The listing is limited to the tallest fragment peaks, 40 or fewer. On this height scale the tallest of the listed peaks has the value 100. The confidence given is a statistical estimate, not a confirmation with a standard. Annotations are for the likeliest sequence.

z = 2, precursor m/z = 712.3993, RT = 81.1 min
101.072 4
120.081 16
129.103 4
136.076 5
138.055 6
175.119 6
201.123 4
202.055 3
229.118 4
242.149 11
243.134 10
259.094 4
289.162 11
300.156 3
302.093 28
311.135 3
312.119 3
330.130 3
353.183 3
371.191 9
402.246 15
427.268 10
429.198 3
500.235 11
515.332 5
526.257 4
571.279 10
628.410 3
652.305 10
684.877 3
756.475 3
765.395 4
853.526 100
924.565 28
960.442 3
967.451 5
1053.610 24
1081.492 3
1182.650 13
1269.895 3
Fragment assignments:
y1	175.119
y2	289.162
y3	402.246
y4	515.332
y5	628.410
y6	756.475
y7	853.526
y7^2+	427.268
y8	924.565
y9	1053.610
y10	1182.650
b3	242.149
b4	371.191
b5	500.235
b6	571.279
b4-18	353.183
a2	101.072
int. LE	243.134
int. EE	259.094
int. GLE	300.156
int. EEA-18	312.119
int. EEA	330.130
int. GLEE	429.198
Sequence: AGLEEAPQLIINR (prob. 99%)
Modifications: none
Formula: C62H106N18O20
Calculated mass: 1422.7831 Da
Backbone bonds with an ion: 10 of 12
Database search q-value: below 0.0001
Source protein: Septum site-determining protein MinD (BSQ49_04700, A0A3S6QTC1)
Location: 163-175
Measured neutral mass: 1422.784 Da
Residues the ladder does not order: A1-L3

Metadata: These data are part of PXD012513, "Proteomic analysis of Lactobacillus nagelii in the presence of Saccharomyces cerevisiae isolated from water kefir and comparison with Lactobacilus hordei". Conditions of this sample: organism: Liquorilactobacillus hordei; strain: TMW 1.1822; material: whole culture cells; treatment: none (single culture); time: 10 hour; medium: water kefir medium. Enzyme: trypsin. Measured on Q Exactive HF (HCD).